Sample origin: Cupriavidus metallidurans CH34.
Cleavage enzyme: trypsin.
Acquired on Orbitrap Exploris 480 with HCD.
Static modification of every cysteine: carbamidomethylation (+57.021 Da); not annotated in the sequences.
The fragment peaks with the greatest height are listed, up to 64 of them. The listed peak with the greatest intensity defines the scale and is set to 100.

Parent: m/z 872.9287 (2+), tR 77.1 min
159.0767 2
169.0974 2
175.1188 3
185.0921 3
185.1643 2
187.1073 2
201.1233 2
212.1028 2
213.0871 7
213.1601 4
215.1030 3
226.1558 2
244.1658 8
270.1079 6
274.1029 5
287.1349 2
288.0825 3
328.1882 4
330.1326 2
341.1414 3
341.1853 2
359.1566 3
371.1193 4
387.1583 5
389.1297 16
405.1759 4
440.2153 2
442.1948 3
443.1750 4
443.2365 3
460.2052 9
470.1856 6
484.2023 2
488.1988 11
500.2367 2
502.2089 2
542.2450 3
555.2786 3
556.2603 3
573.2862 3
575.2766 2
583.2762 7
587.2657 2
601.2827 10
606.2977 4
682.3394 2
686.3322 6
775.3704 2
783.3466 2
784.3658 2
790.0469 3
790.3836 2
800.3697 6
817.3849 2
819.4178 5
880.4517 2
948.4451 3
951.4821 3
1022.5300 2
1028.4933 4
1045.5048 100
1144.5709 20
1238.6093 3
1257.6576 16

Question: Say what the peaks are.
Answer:
y1: 175.1188
y4: 443.2365
y5: 606.2977
y7: 819.4178
y8: 948.4451
y9: 1045.5048
y10: 1144.5709
y11: 1257.6576
b2: 159.0767
b3: 274.1029
b4: 389.1297
b5: 488.1988
b6: 601.2827
b4-18: 371.1193
b5-18: 470.1856
b6-18: 583.2762
b7-18: 682.3394
a5: 460.2052
a6: 573.2862
VL-28 internal: 185.1643
DV-28 internal: 187.1073
PN internal: 212.1028
VL internal: 213.1601
DV internal: 215.1030
GDD internal: 288.0825
DVL internal: 328.1882
VPEN internal: 440.2153

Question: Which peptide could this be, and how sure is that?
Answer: TGDDVLVPENVYGPNR
Confidence: 99%

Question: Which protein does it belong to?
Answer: Cystathionine beta-lyase, PLP-dependent (metC, Q1LNM9), residues 103 to 118.

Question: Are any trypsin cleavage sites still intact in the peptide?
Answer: There are none.

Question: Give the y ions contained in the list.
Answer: y1, y4, y5, y7, y8, y9, y10 and y11.